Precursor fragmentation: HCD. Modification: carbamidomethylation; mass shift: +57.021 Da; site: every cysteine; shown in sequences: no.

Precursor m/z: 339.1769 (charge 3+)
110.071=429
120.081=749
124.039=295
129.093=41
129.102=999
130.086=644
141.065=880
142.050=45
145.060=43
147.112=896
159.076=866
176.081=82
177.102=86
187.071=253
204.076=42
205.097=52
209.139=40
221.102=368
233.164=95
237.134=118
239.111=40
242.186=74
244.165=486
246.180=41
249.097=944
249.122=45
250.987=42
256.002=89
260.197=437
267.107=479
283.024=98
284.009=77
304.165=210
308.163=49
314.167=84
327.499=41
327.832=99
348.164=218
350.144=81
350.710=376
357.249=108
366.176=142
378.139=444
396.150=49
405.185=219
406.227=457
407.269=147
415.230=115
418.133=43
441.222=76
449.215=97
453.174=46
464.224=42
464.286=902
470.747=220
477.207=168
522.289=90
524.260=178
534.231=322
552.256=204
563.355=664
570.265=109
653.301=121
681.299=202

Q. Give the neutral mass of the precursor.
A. 1014.509 Da, i.e. (m/z − 1.00728) × 3.

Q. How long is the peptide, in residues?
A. 9 amino acid residues.

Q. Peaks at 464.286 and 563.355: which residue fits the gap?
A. Observed difference: 99.069. Matching residue: valine (V). Residue mass: 99.068.

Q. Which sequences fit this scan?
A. GEEHVGFLK
Probability correct: 0.99
Other contenders: none

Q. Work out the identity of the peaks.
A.
| m/z | ion |
|---|---|
| 129.10 | y1-H2O |
| 249.10 | internal-EH-H2O |
| 464.29 | y4 |
| 147.11 | y1 |
| 159.08 | a2 |
| 120.08 | immonium F |
| 563.36 | y5 |
| 130.09 | y1-NH3 |
| 267.11 | internal-EH |
| 406.23 | y7-H2O²⁺ |
| 378.14 | internal-EEH-H2O |
| 260.20 | y2 |
| 110.07 | immonium H |
| 350.71 | y6²⁺ |
| 534.23 | b5-H2O |
| 187.07 | b2 |
| 470.75 | y8-H2O²⁺ |
| 348.16 | internal-EHV-H2O |
| 304.17 | internal-VGF |
| 407.27 | y3 |
| 366.18 | internal-EHV |
| 237.13 | internal-HV |
| 415.23 | y7²⁺ |
| 177.10 | internal-GF-CO |
| 441.22 | internal-HVGF |
| 242.19 | y2-H2O |
| 205.10 | internal-GF |
| 396.15 | internal-EEH |
| 453.17 | b4 |
| 239.11 | internal-EH-CO |
| 209.14 | internal-HV-CO |